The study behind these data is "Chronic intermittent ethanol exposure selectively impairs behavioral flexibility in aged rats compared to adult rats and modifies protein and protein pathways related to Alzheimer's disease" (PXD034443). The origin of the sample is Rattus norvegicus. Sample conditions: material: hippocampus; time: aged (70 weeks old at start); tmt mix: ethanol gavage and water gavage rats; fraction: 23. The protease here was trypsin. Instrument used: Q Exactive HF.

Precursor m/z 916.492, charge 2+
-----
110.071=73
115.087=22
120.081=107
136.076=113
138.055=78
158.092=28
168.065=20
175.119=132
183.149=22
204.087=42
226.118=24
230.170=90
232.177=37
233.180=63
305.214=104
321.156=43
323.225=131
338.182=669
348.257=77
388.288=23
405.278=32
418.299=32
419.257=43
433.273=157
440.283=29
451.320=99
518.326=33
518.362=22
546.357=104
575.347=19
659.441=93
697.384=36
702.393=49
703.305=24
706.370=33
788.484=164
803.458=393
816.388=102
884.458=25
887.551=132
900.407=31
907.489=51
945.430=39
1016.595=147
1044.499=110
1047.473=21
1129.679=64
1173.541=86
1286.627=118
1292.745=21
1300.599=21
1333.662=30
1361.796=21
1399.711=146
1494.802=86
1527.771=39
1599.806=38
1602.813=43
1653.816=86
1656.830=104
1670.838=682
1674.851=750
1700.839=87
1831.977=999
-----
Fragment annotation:
ion	m/z
y1 +R	175.119
y2 +Y	338.182
y5 +YSD	703.305
y6 +L	816.388
y7 +E	945.430
y8 +V	1044.499
y9 +E	1173.541
y10 +L	1286.627
y11 +L	1399.711
b1 +[+304.2071]-Q	433.273
b2 +L	546.357
b3 +L	659.441
b4 +E	788.484
b5 +V	887.551
b6 +E	1016.595
b7 +L	1129.679
b8 +Y	1292.745
b10 +SD	1494.802
y1-NH3	158.092
y2-NH3	321.156
a1	405.278
a2	518.362
precursor-H2O++	907.489
precursor	1831.977
imm Y	136.076
cleaved tag	305.214
Peptide: [+304.2071]-QLLEVELYSDYR
Estimated confidence: 0.99
Also possible: none found
Mods: a TMTpro tag on the N-terminus; Share of listed intensity explained: 52%; Protein: Seipin (Bscl2, Q5FVJ6); Residues whose order the peaks leave open: S9-D10